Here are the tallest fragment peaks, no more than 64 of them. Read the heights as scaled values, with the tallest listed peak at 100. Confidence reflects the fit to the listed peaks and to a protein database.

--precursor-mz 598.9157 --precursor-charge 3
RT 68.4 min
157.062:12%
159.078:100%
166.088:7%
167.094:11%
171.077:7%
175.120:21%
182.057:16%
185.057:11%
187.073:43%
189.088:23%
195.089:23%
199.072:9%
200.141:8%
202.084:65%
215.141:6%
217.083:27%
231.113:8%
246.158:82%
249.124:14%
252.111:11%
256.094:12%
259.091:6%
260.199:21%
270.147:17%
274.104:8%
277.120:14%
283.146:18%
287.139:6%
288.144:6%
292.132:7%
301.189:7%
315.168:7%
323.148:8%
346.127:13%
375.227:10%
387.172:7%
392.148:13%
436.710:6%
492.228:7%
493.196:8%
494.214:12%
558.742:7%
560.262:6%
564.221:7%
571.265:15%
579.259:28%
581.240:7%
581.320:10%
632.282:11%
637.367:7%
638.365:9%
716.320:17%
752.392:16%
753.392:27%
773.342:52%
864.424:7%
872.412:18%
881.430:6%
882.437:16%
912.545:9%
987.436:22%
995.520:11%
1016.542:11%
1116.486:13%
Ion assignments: 159.08 -> a2+, 167.09 -> int. GH-CO, 175.12 -> y1+, 187.07 -> b2+, 189.09 -> int. SE-CO, 195.09 -> int. GH, 199.07 -> int. SE-H2O, 217.08 -> int. SE, 246.16 -> y2+, 249.12 -> int. EF-CO, 256.09 -> b3-H2O+, 274.10 -> b3+, 277.12 -> int. EF, 346.13 -> int. SEE, 387.17 -> y7++, 392.15 -> int. FED, 436.71 -> y8++, 492.23 -> y4+, 493.20 -> int. SEEF, 558.74 -> y10++, 579.26 -> y5+, 632.28 -> y11++, 716.32 -> y6+, 773.34 -> y7+, 872.41 -> y8+, 987.44 -> y9+, 1116.49 -> y10+
Candidates, best first: {"DASEEFEDVGHSMDAR": "firm, 99%"}
Modifications: none | Chemical formula: C72H107N21O31S | Theoretical neutral mass: 1793.7163 Da | Explained intensity: 58% | Cleavages seen: 12 of 15 | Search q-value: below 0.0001 | Stretches of unproven order: D1-A2, M13-D14

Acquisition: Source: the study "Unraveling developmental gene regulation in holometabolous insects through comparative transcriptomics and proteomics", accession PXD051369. The biological material was derived from Bombyx mori. The sample: material: whole animal; time: egg, freshly laid (white); stage: egg. Proteolytic enzyme: trypsin. Fragmentation was carried out by HCD, with Orbitrap Exploris 480 as the instrument.